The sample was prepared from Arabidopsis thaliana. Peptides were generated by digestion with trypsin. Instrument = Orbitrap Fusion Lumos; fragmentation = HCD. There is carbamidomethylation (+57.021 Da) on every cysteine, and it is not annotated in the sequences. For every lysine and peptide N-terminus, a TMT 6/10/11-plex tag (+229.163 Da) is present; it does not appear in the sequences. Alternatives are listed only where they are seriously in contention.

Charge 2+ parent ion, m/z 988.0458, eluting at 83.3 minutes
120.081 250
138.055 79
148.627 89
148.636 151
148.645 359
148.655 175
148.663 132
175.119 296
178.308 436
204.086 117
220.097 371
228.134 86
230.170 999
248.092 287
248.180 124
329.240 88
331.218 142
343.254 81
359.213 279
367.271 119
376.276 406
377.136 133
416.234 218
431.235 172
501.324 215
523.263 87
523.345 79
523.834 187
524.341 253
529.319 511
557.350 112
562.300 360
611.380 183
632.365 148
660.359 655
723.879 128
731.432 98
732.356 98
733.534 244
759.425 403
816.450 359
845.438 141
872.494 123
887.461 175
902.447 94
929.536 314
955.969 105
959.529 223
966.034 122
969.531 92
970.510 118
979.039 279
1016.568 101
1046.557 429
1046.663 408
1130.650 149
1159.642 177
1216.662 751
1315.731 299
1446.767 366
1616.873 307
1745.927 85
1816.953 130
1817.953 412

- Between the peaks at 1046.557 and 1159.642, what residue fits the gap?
  The residue matching the gap of 113.085 is leucine or isoleucine (L/I), residue mass 113.084.

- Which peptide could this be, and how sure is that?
  EGLMVGISSGANTVAAIR (99%)

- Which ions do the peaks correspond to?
  y1: 175.119
tag ion: 230.170
a1: 331.218
b1: 359.213
b2: 416.234
a3: 501.324
b3: 529.319
a4: 632.365
b4: 660.359
a5: 731.432
b5: 759.425
b6: 816.450
y9: 872.494
b7: 929.536
y10: 959.529
prec-H2O^2: 979.039
b8: 1016.568
y11: 1046.557
y12: 1159.642
y13: 1216.662
y14: 1315.731

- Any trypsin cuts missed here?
  No site was missed.

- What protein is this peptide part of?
  Bifunctional L-3-cyanoalanine synthase/cysteine synthase C1, mitochondrial (CYSC1, Q9S757), residues 306 to 323; the same sequence is also encoded elsewhere (other genes: 1).